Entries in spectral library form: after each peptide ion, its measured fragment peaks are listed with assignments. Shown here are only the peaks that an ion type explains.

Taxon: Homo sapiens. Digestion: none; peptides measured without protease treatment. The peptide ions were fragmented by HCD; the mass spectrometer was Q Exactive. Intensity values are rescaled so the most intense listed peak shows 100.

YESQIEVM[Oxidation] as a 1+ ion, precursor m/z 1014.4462
m=101.07 i=12 immonium Q
m=136.08 i=28 immonium Y
m=166.05 i=84 y1
m=216.10 i=60 internal SQ
m=242.15 i=13 internal QI
m=243.13 i=32 internal IE
m=265.12 i=100 y2
m=293.11 i=90 b2
m=311.17 i=10 internal SQI-H2O
m=327.13 i=20 internal ESQ-H2O
m=329.18 i=42 internal SQI
m=342.20 i=27 internal IEV
m=345.14 i=26 internal ESQ
m=371.19 i=13 internal QIE
m=376.15 i=48 y3-H2O
m=380.15 i=26 b3
m=394.16 i=17 y3
m=458.22 i=77 internal ESQI
m=490.19 i=61 b4-H2O
m=507.25 i=46 y4
m=508.20 i=91 b4
m=593.29 i=48 a5
m=603.28 i=24 b5-H2O
m=604.26 i=19 b5-NH3
m=621.29 i=87 b5
m=705.32 i=13 y6-NH3
m=722.33 i=26 y6
m=732.32 i=31 b6-H2O
m=750.33 i=68 b6
m=831.39 i=21 b7-H2O
m=849.40 i=29 b7
Estimated confidence: 99%

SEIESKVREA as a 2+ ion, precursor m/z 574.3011
m=84.05 i=9 immonium E-H2O
m=84.08 i=55 immonium K-NH3
m=86.10 i=63 immonium L/I
m=102.06 i=10 immonium E
m=189.09 i=35 a2
m=215.14 i=10 internal EI-CO
m=217.08 i=100 b2
m=243.13 i=15 internal EI
m=330.17 i=28 b3
m=345.20 i=6 y6^2
m=375.20 i=16 y3
m=400.72 i=14 y7-H2O^2
m=409.72 i=10 y7^2
m=459.21 i=11 b4
m=465.26 i=7 b8^2
m=466.26 i=78 y8^2
m=474.27 i=26 y4
m=529.78 i=9 b9^2
m=530.79 i=11 y9^2
m=565.30 i=15 prec-H2O^2
m=602.37 i=20 y5
m=689.39 i=73 y6
m=800.43 i=8 y7-H2O
m=818.44 i=78 y7
m=931.52 i=46 y8
Estimated confidence: 99%

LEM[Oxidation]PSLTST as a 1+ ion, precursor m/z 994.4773
m=70.07 i=8 immonium P
m=86.10 i=19 immonium L/I
m=243.13 i=10 b2
m=245.10 i=7 internal M[Oxidation]P
m=277.09 i=8 internal EM[Oxidation]
m=280.17 i=8 internal PSL-H2O
m=298.18 i=14 internal PSL
m=390.17 i=30 b3
m=399.23 i=18 internal PSLT
m=445.21 i=7 internal M[Oxidation]PSL
m=486.26 i=10 internal PSLTS
m=546.26 i=8 a5
m=556.24 i=14 b5-H2O
m=574.25 i=9 b5
m=587.31 i=11 y6-H2O
m=605.31 i=100 y6
m=623.34 i=19 b6-CH4SO
m=659.34 i=7 a6
m=669.33 i=17 b6-H2O
m=687.34 i=26 b6
m=688.35 i=14 y7-CH4SO
m=724.39 i=11 b7-CH4SO
m=752.35 i=19 y7
m=770.38 i=14 b7-H2O
m=788.39 i=19 b7
m=857.41 i=6 b8-H2O
m=875.43 i=7 b8
m=930.48 i=14 prec-CH4SO
m=976.47 i=9 prec-H2O
Estimated confidence: 99%

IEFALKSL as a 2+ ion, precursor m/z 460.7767
m=84.05 i=4 immonium E-H2O
m=84.08 i=4 immonium K-NH3
m=86.10 i=100 immonium L/I
m=102.06 i=4 immonium E
m=120.08 i=6 immonium F
m=132.10 i=22 y1
m=201.12 i=3 y2-H2O
m=215.14 i=31 a2
m=219.11 i=5 internal FA
m=219.13 i=14 y2
m=242.19 i=9 internal LK
m=243.13 i=22 b2
m=332.20 i=3 internal FAL
m=347.23 i=9 y3
m=348.16 i=3 internal EFA
m=390.20 i=2 b3
m=531.35 i=4 y5
m=678.42 i=15 y6
m=789.44 i=2 b7
m=807.46 i=5 y7
Estimated confidence: 98%